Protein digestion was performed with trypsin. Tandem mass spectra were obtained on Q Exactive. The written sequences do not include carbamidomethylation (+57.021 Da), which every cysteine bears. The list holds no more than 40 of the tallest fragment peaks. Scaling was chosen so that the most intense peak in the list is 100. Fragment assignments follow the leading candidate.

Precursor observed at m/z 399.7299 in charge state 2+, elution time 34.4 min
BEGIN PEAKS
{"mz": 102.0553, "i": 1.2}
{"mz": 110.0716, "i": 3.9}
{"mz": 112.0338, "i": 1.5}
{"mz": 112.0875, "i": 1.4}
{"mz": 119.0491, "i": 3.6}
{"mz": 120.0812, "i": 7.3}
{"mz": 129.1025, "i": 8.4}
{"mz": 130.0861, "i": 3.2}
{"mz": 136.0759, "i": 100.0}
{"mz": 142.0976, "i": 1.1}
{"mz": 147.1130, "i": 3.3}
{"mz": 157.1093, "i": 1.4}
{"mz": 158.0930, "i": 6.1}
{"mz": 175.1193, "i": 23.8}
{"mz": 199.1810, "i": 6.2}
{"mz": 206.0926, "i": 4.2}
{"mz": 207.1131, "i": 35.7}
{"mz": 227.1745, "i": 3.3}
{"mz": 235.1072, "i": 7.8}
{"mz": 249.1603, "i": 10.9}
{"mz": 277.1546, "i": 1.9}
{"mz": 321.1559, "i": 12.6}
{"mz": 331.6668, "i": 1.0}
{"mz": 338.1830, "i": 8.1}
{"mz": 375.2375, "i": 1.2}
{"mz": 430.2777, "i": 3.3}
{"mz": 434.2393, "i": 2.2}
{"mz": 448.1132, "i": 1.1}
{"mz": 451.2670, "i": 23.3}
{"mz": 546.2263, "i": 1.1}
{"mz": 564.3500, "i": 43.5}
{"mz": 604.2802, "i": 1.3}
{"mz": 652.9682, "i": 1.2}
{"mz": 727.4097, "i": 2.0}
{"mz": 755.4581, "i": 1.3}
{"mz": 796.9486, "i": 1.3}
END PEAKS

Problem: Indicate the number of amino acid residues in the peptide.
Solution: The peptide is 7 residues long.

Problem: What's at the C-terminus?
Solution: Lysine (K).

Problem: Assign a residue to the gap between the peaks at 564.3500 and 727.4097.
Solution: The difference is 163.0597, which corresponds to tyrosine (Y), residue mass 163.0633.

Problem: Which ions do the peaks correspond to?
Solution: y1 at 147.1130 | y5 at 564.3500 | y6 at 727.4097 | b2 at 235.1072 | b4 at 434.2393 | y1-H2O at 129.1025 | y1-NH3 at 130.0861 | y2-NH3 at 277.1546 | a2 at 207.1131 | imm(F) at 120.0812 | imm(Y) at 136.0759

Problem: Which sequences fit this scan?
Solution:
- AYAKAFK (90%)

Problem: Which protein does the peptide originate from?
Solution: RNA polymerase sigma-24 factor (TPE_0771, S5ZL20, Treponema pedis), residues 90 to 96.